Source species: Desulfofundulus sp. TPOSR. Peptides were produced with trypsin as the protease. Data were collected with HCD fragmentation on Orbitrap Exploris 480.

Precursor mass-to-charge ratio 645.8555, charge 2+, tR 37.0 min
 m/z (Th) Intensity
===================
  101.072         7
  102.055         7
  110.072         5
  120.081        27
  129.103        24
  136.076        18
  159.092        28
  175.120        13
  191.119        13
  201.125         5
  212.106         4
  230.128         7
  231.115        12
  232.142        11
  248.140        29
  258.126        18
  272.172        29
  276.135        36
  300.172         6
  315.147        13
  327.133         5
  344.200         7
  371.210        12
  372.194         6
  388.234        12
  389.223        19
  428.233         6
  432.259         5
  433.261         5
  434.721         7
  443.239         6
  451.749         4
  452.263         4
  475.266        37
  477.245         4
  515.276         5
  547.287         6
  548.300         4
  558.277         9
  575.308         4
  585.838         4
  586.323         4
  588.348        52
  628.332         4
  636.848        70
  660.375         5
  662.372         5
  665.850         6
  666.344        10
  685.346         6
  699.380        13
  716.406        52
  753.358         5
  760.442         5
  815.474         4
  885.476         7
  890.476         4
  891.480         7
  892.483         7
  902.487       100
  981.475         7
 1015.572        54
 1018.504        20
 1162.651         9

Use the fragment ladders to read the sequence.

For precursor m/z 645.8555 and charge 2+: neutral mass 1289.696 Da.

The y-ion series, read from the C-terminus, with a start of 19.018 (water plus a proton):
y1 175.120: +156.102 = R
y2 232.142: +57.022 = G
y? 388.234: +156.092 = a gap (could be R, or G + V, in either order)
y? 475.266: +87.032 = S
y? 588.348: +113.082 = L/I
y? 716.406: +128.058 = Q
y? 902.487: +186.081 = W
y? 1015.572: +113.085 = L/I
y? 1162.651: +147.079 = F
From: last y ion; to: whole peptide (MH+); difference: 128.05 = Q

Start at 1.007 (a proton) and follow the b series from the N-terminus:
b2 276.135: +275.128 = a gap (could be F + Q, or K + M(+15.99), in either order)
b3 389.223: +113.088 = L/I
b4 575.308: +186.085 = W

These singly charged ions give only part of the sequence: QFLWQLS<156.092>GR. L = Leu or Ile.

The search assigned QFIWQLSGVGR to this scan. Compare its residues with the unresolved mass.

Gap 156.092 -> GV (156.090)
Calculated mass 1289.688 Da; observed 1289.696 Da.

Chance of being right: 0.99
Ions assigned: y1 (175.120) | y2 (232.142) | y4 (388.234) | y5 (475.266) | y6 (588.348) | y7 (716.406) | y8 (902.487) | y8++ (451.749) | y9 (1015.572) | y10 (1162.651) | b2 (276.135) | b3 (389.223) | b4 (575.308) | y7-NH3 (699.380) | y8-NH3++ (443.239) | b2-H2O (258.126) | b3-H2O (371.210) | b3-NH3 (372.194) | b4-NH3 (558.277) | b5-H2O (685.346) | b7-H2O (885.476) | a1 (101.072) | a2 (248.140) | parent-H2O++ (636.848) | internal LS (201.125) | internal IW (300.172) | internal WQ (315.147) | internal IWQ (428.233) | immonium F (120.081) | immonium W (159.092)